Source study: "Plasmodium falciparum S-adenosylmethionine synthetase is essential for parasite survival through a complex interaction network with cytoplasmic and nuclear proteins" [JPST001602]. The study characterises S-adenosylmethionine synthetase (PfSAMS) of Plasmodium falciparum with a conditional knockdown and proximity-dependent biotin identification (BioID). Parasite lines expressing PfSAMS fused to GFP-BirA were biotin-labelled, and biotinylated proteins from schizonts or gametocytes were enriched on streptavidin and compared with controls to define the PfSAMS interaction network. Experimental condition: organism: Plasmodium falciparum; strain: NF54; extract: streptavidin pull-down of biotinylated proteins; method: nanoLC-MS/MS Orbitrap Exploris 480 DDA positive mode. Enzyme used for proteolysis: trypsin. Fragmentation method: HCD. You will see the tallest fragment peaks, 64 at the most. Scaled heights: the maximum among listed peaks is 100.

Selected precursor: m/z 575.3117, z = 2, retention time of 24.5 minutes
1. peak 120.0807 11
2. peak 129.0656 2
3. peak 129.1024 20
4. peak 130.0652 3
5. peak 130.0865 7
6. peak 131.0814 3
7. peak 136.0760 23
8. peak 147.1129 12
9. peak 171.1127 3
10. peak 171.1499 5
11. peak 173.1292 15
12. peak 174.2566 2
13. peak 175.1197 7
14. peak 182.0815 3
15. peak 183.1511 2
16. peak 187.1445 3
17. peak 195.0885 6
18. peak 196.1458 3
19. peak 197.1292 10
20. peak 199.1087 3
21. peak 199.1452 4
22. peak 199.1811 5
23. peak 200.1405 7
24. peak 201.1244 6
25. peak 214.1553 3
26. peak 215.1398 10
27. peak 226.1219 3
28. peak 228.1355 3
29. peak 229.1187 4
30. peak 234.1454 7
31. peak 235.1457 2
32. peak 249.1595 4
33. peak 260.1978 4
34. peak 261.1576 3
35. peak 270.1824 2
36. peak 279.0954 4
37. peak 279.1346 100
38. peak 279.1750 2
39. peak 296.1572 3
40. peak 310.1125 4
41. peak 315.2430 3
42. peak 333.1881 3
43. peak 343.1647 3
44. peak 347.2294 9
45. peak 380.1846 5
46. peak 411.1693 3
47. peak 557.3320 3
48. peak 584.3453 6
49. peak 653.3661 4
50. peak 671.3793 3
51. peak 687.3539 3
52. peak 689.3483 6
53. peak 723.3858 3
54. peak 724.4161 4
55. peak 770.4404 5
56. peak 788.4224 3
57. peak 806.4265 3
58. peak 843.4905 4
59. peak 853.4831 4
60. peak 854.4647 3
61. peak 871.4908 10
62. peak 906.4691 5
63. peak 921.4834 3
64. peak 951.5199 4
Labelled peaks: 182.08 y1, 279.13 y2, 380.18 y3, 584.35 b5, 671.38 b6, 770.44 b7, 871.49 b8, 653.37 b6-18, 853.48 b8-18, 854.46 b8-17, 951.52 b9-17, 843.49 a8, 171.11 int. TP-28, 173.13 int. VT-28, 199.11 int. TP, 201.12 int. VT, 343.16 int. ENV, 136.08 Y immonium
Ranked matches:
#1 KIENVSVTPY: firm
PTMs: none
Chemical formula: C52H84N12O17
Monoisotopic mass: 1148.6077 Da
Precursor mass error: +1.0 ppm
Explained intensity: 48%
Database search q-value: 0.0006
Neutral mass: 1148.609 Da
Specificity: one end was not made by the enzyme